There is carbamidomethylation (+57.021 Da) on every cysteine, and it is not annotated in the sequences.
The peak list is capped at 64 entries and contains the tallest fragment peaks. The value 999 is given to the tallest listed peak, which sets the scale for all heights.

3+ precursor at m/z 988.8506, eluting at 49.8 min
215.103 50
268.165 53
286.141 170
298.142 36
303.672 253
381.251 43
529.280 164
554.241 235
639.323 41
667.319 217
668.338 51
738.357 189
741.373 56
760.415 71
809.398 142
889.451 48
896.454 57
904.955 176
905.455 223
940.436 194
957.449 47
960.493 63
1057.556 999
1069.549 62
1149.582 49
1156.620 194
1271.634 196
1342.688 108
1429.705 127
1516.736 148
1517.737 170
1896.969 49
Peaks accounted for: 760.415 y6 | 889.451 y7 | 960.493 y8 | 1057.556 y9 | 529.280 y9^2 | 1156.620 y10 | 1271.634 y11 | 1342.688 y12 | 1429.705 y13 | 1516.736 y14 | 1896.969 y18 | 1149.582 y22^2 | 215.103 b2 | 286.141 b3 | 554.241 b5 | 667.319 b6 | 738.357 b7 | 809.398 b8 | 940.436 b9 | 668.338 b13^2 | 904.955 b18^2 | 1069.549 y20-H2O^2 | 896.454 b18-NH3^2 | 639.323 a6 | 268.165 internal PVA | 905.455 b18^2 13C | 1517.737 y14 13C
Best match: DVAMHIAAMKPVALSSADVPAELIETER (confidence 0.99)
Modifications: none
Formula: C128H214N34O42S2
Backbone bonds with an ion: 18 of 27
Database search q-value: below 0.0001

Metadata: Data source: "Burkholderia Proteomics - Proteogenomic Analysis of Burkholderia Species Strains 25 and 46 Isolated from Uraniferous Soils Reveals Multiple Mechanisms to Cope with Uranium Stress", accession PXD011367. In terms of species, the sample is from Burkholderia sp. H5.7(2011). Recorded for this sample: strain: SRS-46; genome: SAMN08567954; material: cells; treatment: uranyl nitrate; dose: 1000 µM uranium; time: 1 day; medium: 4 M medium with 0.04% yeast extract. Cleaved with trypsin. Data were collected on Q Exactive.